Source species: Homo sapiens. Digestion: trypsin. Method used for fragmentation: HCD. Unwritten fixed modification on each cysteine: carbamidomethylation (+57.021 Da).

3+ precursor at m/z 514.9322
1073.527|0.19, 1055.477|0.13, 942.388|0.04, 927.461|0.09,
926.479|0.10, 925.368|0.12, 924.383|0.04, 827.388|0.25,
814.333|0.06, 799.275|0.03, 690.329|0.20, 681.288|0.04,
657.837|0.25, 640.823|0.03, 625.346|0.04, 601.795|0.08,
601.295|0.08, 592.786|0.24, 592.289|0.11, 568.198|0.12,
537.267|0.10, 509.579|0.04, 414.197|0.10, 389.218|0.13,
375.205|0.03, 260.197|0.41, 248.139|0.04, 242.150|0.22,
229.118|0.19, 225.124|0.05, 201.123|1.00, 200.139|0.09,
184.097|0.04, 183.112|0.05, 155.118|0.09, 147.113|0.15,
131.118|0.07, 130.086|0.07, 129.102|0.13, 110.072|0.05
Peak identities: 147.113 y1 +K, 260.197 y2 +L, 690.329 y6, 827.388 y7 +H, 414.197 y7++, 1073.527 y9 +FV, 537.267 y9++, 601.295 y10++ +Q, 657.837 y11++ +I, 229.118 b2 +N[Deamidated]I, 129.102 y1-H2O, 130.086 y1-NH3, 592.289 y10-H2O++, 592.786 y10-NH3++, 201.123 a2, 242.150 int IQ, 375.205 int QFV, 389.218 int IQF, 110.072 immonium H, 601.795 y10++ isotope
Shortlist: {"N[Deamidated]IIQFVHGEEDLK": 0.99}
Mods: deamidation on N1; Chemical formula: C69H107N17O23; Monoisotopic mass: 1541.7726 Da; Error: +1.4 ppm; Bond coverage: 7 of 12; Protein match: Programmed cell death 1 ligand 1 (CD274, Q9NZQ7); Protein's organism: Homo sapiens; Neutral mass: 1541.775 Da; Order not fixed by the main ion series: N1-I2, F5-V6, G8-D11